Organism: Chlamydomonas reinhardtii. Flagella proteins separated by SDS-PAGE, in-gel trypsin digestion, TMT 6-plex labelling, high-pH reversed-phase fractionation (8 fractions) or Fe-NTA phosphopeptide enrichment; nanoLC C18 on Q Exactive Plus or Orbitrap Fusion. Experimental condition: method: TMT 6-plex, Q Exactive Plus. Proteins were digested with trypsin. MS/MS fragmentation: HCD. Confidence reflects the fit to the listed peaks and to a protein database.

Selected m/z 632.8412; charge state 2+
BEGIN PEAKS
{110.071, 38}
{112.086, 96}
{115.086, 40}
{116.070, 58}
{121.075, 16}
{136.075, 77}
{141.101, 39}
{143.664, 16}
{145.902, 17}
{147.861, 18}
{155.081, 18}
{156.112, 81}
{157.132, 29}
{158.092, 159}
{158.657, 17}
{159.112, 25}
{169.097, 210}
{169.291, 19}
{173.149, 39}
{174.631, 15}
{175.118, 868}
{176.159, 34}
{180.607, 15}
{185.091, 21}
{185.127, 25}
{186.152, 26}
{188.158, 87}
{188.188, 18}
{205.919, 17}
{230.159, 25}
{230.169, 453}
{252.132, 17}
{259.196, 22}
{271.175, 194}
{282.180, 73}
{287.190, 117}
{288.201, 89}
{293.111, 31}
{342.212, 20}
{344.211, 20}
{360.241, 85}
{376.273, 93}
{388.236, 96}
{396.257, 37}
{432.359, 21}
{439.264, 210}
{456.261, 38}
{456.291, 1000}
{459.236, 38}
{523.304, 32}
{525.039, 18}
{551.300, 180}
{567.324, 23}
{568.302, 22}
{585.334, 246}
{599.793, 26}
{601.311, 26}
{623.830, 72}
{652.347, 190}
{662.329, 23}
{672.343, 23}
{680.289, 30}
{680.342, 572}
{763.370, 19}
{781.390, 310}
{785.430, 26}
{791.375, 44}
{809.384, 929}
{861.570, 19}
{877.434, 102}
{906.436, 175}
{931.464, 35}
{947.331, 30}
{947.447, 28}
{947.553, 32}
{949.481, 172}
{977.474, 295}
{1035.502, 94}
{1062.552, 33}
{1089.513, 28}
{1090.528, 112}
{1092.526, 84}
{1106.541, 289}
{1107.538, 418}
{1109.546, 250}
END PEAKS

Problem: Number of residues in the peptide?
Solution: Residues: 9.

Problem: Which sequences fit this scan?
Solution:
1) [TMT6plex]-GTYEQ[Deamidated]PALR (99%)

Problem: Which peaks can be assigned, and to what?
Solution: 112.09 = imm(R-NH3), 136.08 = imm(Y), 141.10 = int(PA-CO), 157.13 = int(AL-CO), 158.09 = y1-NH3, 169.10 = int(PA), 175.12 = y1, 185.13 = int(AL), 230.17 = whole tag, 259.20 = a1, 271.18 = y2-NH3, 282.18 = int(PAL), 287.19 = b1, 288.20 = y2, 293.11 = int(YE), 342.21 = y3-NH3, 360.24 = a2, 388.24 = b2, 439.26 = y4-NH3, 456.29 = y4, 523.30 = a3, 551.30 = b3, 568.30 = y5-NH3, 585.33 = y5, 623.83 = prec-H2O^2, 652.35 = a4, 662.33 = b4-H2O, 680.34 = b4, 781.39 = a5, 791.38 = b5-H2O, 809.38 = b5, 877.43 = y7, 906.44 = b6, 949.48 = a7, 977.47 = b7

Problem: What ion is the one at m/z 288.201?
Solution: Peak at m/z 288.201, assigned y2: the last 2 residues (LR), charge 1+.

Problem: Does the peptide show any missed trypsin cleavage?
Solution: Count: 0.

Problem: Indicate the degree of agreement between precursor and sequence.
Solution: The mass error is +1.3 ppm, as the calculated m/z is 632.8404.

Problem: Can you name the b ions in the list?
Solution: b1, b2, b3, b4, b5, b6 and b7.